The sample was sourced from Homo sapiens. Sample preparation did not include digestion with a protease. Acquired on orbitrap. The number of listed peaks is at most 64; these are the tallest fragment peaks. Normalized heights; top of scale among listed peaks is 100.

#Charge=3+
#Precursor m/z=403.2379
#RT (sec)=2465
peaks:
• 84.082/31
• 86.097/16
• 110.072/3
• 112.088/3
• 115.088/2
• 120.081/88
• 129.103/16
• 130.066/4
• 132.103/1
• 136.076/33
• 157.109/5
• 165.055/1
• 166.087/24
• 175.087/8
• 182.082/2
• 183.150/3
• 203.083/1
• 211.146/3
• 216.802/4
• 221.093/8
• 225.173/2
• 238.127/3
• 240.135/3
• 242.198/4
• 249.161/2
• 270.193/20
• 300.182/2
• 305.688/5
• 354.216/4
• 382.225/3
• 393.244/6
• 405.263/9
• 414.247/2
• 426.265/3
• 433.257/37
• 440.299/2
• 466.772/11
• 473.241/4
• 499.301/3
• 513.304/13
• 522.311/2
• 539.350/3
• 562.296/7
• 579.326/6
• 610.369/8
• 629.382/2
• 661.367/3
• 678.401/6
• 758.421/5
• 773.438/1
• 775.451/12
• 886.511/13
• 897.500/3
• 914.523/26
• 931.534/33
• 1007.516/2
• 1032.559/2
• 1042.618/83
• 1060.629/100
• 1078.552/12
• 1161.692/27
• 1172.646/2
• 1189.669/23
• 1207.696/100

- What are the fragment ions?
  imm(K-NH3) = 84.08; imm(L/I) = 86.10; imm(R-NH3) = 112.09; imm(F) = 120.08; imm(Y) = 136.08; y1 = 166.09; a2 = 242.20; b2 = 270.19; b6++ = 393.24; a3 = 405.26; int. REK = 414.25; b3 = 433.26; b8-NH3++ = 513.30; y4-NH3 = 562.30; y4 = 579.33; int. PVREK = 610.37; b5 = 629.38; y5-NH3 = 661.37; y5 = 678.40; y6-NH3 = 758.42; y6 = 775.45; b7-NH3 = 897.50; b7 = 914.52; b8 = 1042.62; prec = 1207.70

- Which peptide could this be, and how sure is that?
  RLYPVREKF
Probability: 99%

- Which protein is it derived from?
  Probable ATP-dependent RNA helicase DHX40 (DHX40, Q8IX18), residues 233 to 241.